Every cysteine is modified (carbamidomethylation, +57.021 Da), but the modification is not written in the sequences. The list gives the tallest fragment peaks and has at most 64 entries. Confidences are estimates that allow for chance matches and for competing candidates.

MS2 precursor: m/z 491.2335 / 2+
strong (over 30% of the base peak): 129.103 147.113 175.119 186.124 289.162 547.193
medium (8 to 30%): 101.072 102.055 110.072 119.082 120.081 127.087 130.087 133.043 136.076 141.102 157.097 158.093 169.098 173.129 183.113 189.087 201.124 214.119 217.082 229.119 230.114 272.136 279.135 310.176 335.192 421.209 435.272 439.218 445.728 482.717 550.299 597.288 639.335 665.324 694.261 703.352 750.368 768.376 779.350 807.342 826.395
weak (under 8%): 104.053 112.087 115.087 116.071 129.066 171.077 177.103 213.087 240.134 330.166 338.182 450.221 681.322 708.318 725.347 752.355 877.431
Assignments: 175.119 y1 +R | 435.272 y3 +FL | 550.299 y4 +D | 665.324 y5 +D | 547.193 b4 | 694.261 b5 +F | 807.342 b6 +L | 158.093 y1-NH3 | 133.043 a1 | 779.350 a6 | 482.717 parent-NH3^2+ | 112.087 Imm-R-NH3 | 120.081 Imm-F
Top candidate: CRDDFLR
Certainty: 98%
Modifications: only the fixed ones; Calculated monoisotopic mass: 980.4498 Da; Precursor error: +2.7 ppm; Explained intensity: 24%; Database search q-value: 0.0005; Precursor neutral mass: 980.452 Da; Residues the ladder does not order: C1-R2

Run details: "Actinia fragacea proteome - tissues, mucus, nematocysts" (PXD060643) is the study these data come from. Sample source (organism): Actinia fragacea. Recorded for this sample: extract: SDT buffer protein extract, trypsin digest. Proteins were proteolysed with trypsin. Peptides were fragmented with HCD and the spectra were recorded on Q Exactive HF.